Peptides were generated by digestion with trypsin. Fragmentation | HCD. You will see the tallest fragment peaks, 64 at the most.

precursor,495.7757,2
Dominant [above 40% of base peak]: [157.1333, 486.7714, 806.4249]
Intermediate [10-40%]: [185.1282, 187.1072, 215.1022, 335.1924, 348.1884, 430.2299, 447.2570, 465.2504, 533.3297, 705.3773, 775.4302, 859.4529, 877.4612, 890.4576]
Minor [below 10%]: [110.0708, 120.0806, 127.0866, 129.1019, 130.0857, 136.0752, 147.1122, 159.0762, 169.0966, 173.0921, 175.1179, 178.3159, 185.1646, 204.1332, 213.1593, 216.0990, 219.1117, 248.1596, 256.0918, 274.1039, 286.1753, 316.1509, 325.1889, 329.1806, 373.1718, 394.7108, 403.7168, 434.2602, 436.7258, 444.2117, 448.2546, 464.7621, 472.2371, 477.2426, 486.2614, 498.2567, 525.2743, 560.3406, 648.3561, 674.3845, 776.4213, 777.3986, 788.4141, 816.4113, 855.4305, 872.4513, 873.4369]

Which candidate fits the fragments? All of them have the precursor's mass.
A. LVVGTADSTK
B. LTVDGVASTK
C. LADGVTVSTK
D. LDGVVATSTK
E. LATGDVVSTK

Best fit: E
The counts of b and y ions that match are 5 for A, 6 for B, 8 for C, 4 for D and 12 for E.

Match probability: 0.99
Explained peaks:
y1-H2O	129.1019
y1-NH3	130.0857
y1	147.1122
a2	157.1333
int TG	159.0762
int VS-H2O	169.0966
int AT	173.0921
b2	185.1282
int VS	187.1072
int DV	215.1022
y2	248.1596
int TGD-H2O	256.0918
int TGD	274.1039
b3	286.1753
b4-H2O	325.1889
y3	335.1924
int TGDV	373.1718
y8-H2O²⁺	394.7108
y8²⁺	403.7168
y9-H2O²⁺	430.2299
y4	434.2602
parent-H2O²⁺	486.7714
y5	533.3297
y6	648.3561
y7	705.3773
y8-H2O	788.4141
y8	806.4249
y9-H2O	859.4529
y9	877.4612